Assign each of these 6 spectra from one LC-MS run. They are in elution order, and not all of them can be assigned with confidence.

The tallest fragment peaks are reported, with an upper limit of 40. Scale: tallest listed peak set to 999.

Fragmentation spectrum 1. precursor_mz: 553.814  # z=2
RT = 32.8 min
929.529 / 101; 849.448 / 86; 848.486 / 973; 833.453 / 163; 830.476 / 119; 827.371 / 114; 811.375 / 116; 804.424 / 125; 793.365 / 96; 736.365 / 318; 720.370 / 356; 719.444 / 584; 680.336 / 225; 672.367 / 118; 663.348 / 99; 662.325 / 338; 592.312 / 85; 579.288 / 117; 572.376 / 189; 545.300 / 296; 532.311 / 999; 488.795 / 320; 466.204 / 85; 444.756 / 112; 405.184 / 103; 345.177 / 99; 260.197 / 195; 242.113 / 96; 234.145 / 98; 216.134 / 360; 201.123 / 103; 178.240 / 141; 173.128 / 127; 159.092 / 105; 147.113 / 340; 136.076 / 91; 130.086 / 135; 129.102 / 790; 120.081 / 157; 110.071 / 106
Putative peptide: [Carbamyl]-SKEFAQIIK
Match confidence: 80%
Not ruled out: SK[Carbamyl]EFAQIIK 5%
Localization is not certain.
Species: Homo sapiens
Labelled peaks (first sequence): imm(F) 120.08, y1-H2O 129.10, y1-NH3 130.09, y1 147.11, b2-NH3 242.11, y2 260.20, y8 2+ 488.80, precursor-NH3 2+ 545.30, y5 572.38, y6 719.44, y7-H2O 830.48, y7 848.49

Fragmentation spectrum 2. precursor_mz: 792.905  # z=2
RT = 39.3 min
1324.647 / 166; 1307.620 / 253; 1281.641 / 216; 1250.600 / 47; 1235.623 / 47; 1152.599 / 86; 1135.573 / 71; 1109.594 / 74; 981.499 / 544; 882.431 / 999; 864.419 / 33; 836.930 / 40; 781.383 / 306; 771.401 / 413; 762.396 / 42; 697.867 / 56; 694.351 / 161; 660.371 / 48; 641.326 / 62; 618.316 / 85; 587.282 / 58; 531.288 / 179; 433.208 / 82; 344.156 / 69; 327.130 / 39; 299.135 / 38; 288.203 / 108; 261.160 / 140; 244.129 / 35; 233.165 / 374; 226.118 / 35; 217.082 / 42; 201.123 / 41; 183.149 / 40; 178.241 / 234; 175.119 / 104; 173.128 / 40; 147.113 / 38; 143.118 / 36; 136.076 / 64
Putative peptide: FLGDK[Carbamyl]VTSYGGELR
Match confidence: 90%
Mods: carbamylation on K5; Elemental formula: C70H109N19O23; Species: Homo sapiens; Order not shown by the fragments: F1-L2, G3-D4, G10-E12
Labelled peaks: imm(Y) 136.08, internal-VT-CO 173.13, y1 175.12, internal-VT 201.12, a2 233.17, b2 261.16, y2 288.20, internal-GDK[Carbamyl] 344.16, b4 433.21, y5 531.29, b5-NH3 587.28, y6 694.35, y7 781.38, y8-H2O 864.42, y8 882.43, y9 981.50, y10-NH3 1135.57, y10 1152.60, y11-NH3 1250.60, y12-NH3 1307.62, y12 1324.65

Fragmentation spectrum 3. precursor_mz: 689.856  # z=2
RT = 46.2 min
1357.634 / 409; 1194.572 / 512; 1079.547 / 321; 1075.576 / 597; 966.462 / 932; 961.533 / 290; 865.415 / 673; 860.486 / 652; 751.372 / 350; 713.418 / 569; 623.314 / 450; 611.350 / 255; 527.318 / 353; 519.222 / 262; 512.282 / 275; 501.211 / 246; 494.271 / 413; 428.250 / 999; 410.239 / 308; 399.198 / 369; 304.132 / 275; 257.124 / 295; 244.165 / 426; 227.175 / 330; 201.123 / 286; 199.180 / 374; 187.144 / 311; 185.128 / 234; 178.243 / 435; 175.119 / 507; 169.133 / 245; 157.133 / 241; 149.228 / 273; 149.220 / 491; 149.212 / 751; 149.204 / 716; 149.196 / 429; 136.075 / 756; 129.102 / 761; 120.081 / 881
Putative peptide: [Carbamyl]-IM[Oxidation]NTFSVVPSPK
Match confidence: 85%
Not ruled out: something else 15%
Mods: carbamylation on the N-terminus and oxidation on M2; Elemental formula: C61H99N15O19S; Order not shown by the fragments: I1-M2, S6-V7, P9-S10, P11-K12
Labelled peaks: imm(F) 120.08, a1 129.10, y2 244.17, b2 304.13, y4-H2O 410.24, y4 428.25, b4-H2O 501.21, b4 519.22, y5 527.32, y7 713.42, y8 860.49, y9 961.53, y10 1075.58

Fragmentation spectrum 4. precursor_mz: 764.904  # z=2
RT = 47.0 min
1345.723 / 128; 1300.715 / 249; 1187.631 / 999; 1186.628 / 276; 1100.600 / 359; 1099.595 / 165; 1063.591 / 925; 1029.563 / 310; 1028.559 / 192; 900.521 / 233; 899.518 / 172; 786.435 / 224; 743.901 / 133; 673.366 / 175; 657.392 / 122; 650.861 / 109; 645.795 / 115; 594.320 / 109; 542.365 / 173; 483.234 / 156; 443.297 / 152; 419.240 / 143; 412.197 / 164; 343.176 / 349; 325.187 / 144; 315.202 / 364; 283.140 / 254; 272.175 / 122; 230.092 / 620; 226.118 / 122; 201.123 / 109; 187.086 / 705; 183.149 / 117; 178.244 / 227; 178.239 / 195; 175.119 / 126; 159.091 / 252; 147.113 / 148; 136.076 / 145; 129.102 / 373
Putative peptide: [Carbamyl]-WLSAEIEDVKPAK
Match confidence: 90%
Mods: carbamylation on the N-terminus; Elemental formula: C69H109N17O22; Species: Homo sapiens; Order not shown by the fragments: P11-A12
Labelled peaks: y1-H2O 129.10, y1 147.11, imm(W) 159.09, y2-NH3 201.12, b1 230.09, y3 315.20, b2 343.18, b3-H2O 412.20, y4 443.30, b4-H2O 483.23, y5 542.37, y6 657.39, y7 786.44, y8 899.52, y9 1028.56, y10 1099.60, y11 1186.63

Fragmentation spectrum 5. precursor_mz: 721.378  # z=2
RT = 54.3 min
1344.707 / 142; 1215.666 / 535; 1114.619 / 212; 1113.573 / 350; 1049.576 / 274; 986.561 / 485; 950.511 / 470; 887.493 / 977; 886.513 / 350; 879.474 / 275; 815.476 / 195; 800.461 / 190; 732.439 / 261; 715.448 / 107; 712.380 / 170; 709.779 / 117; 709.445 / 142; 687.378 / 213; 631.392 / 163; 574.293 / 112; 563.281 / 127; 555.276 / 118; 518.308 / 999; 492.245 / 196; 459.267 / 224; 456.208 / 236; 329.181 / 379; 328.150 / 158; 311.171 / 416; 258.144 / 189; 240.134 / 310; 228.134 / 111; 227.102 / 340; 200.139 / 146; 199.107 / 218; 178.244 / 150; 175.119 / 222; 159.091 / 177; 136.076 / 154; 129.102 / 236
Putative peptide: [Carbamyl]-LTAYAM[Oxidation]TIPFVR
Match confidence: 90%
Mods: carbamylation on the N-terminus and oxidation on M6; Elemental formula: C66H104N16O18S; Species: Homo sapiens; Order not shown by the fragments: L1-T2, P9-V11
Labelled peaks: a1 129.10, imm(Y) 136.08, y1 175.12, b2-H2O 240.13, b2 258.14, b3-H2O 311.17, b3 329.18, b4 492.25, y4 518.31, b5 563.28, y5 631.39, precursor-H2O 2+ 712.38, y6 732.44, y7-CH4SO 815.48, y7 879.47, y8-CH4SO 886.51, y8 950.51, y9-CH4SO 1049.58, y9 1113.57

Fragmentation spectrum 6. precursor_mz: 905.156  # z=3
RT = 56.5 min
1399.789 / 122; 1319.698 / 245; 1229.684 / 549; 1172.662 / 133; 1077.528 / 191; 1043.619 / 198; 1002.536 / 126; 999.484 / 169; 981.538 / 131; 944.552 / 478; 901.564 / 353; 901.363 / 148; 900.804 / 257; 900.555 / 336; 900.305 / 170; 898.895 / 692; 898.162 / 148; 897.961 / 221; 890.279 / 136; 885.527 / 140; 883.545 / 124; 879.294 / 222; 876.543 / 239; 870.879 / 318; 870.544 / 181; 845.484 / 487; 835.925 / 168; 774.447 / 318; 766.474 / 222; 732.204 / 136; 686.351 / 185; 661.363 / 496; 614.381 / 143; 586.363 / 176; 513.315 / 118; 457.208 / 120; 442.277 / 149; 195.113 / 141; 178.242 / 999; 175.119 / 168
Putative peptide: PSVKPPFDIGFEGIGEVVALGLSASAR
Match confidence: 90%
Mods: none; Elemental formula: C124H197N31O37; Species: Homo sapiens; Order not shown by the fragments: P1-I9, G10-E12, G21-A26
Labelled peaks: y1 175.12, internal-PPFD 457.21, y7 661.36, b13 2+ 686.35, y8 774.45, b16 2+ 835.93, y9 845.48, y10 944.55, b9 981.54, y11 1043.62, y12 1172.66, y13 1229.68, y15 1399.79

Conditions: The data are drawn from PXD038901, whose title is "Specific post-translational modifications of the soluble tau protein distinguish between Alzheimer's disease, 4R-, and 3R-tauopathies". Sample: Homo sapiens. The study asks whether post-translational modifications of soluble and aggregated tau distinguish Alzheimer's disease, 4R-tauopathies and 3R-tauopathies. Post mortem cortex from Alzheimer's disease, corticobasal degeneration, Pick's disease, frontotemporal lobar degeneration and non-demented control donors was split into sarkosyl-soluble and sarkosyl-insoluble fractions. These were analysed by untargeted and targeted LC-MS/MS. Sample details: material: post mortem brain cortex. Peptides were produced with trypsin as the protease. Precursors were fragmented using HCD; instrument: Orbitrap Fusion Lumos.